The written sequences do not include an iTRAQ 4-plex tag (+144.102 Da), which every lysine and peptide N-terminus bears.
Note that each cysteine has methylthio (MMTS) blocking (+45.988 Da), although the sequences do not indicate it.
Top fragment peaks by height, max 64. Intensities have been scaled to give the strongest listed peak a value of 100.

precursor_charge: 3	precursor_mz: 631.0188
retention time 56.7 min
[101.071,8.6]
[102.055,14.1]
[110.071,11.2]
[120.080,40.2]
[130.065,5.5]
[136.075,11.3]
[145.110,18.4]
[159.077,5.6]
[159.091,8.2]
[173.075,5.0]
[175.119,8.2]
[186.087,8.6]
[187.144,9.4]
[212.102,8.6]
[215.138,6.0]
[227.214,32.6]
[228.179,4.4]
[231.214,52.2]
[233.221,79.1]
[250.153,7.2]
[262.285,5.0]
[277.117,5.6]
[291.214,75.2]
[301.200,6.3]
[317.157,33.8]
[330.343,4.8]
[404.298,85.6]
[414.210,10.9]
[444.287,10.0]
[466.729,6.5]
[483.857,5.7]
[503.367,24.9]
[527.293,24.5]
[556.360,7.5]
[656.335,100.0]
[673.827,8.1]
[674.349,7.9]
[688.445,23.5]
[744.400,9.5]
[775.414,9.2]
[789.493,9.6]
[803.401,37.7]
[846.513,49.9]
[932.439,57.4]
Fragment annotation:
101.071 → imm Q
102.055 → imm E
120.080 → imm F
145.110 → cleaved tag
159.077 → int. GT
186.087 → int. GQ
277.117 → int. EF
291.214 → y1
317.157 → b2
404.298 → y2
414.210 → b3
503.367 → y3
527.293 → b4
656.335 → b5
688.445 → y5
775.414 → a6
789.493 → y6
803.401 → b6
846.513 → y7
932.439 → b7
Peptide matches:
- GDPIEFELGTGQVIK - very strong, 99%
Intensity explained: 67%
Bond coverage: 12 of 14
Residues the ladder does not order: G1-D2, G11-Q12

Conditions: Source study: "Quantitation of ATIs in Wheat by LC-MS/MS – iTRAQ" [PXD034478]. Species in the dataset: Triticum aestivum and Triticum turgidum subsp. durum. Recorded for this sample: material: wholemeal flour (grain); extract: total extractable protein (50% 1-propanol, Tris-HCl, DTT), tryptic peptides; itraq mix: control cultivar (114, 116) and ATI-silenced line (115, 117). The digesting enzyme was trypsin. Acquired on Q Exactive HF.